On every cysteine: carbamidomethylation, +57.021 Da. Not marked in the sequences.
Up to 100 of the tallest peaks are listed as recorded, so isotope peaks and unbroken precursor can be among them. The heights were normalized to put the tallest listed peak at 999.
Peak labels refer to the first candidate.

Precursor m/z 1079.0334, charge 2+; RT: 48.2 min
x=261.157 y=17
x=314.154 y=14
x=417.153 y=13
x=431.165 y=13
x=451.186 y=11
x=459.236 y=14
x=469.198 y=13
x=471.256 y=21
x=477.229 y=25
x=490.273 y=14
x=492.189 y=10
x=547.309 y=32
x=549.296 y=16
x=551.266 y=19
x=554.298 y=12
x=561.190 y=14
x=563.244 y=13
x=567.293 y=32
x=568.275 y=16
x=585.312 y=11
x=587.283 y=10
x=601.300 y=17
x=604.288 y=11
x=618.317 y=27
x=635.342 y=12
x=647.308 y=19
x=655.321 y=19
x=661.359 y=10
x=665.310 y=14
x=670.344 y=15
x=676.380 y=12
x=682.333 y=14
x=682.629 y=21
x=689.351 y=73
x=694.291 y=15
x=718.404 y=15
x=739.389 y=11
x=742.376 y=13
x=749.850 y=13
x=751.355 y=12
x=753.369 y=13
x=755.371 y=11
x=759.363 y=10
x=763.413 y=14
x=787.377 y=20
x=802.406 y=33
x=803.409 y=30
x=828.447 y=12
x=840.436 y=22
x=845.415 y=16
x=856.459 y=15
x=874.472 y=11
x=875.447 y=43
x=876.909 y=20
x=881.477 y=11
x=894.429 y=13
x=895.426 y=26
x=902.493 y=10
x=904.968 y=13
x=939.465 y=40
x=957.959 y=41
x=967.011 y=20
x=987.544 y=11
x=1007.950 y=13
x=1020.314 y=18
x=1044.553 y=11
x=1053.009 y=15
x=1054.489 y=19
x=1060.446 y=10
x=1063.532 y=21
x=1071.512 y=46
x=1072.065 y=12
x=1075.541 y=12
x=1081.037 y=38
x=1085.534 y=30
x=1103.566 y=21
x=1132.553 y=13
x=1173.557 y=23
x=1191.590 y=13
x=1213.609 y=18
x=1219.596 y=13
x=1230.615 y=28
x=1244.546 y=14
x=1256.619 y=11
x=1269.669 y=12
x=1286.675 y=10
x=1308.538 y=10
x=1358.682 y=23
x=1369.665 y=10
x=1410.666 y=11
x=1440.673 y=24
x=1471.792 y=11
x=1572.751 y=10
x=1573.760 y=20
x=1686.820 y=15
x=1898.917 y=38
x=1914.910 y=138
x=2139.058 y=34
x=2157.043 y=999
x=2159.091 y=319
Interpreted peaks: y5 (682.333), y6 +A (753.369), y8 +VS (939.465), y9 +D (1054.489), y12 +TTI (1369.665), y17 (1914.910), y17²⁺ (957.959), b10 (1103.566), y5-NH3 (665.310), b10-H2O (1085.534), precursor (2157.043)
Proposed peptide: EIPIDGYTTIDVSAGYTWR - fairly high, 90%
Modified residues: none | Elemental formula: C98H145N23O32 | Mass error: +4.5 ppm | Explained intensity: 42% | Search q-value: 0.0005 | Organism: Flavobacterium johnsoniae

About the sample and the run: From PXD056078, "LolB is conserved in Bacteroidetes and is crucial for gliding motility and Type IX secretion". This one is from Flavobacterium johnsoniae. The proteins underwent trypsin digestion. Which instrument? timsTOF Pro.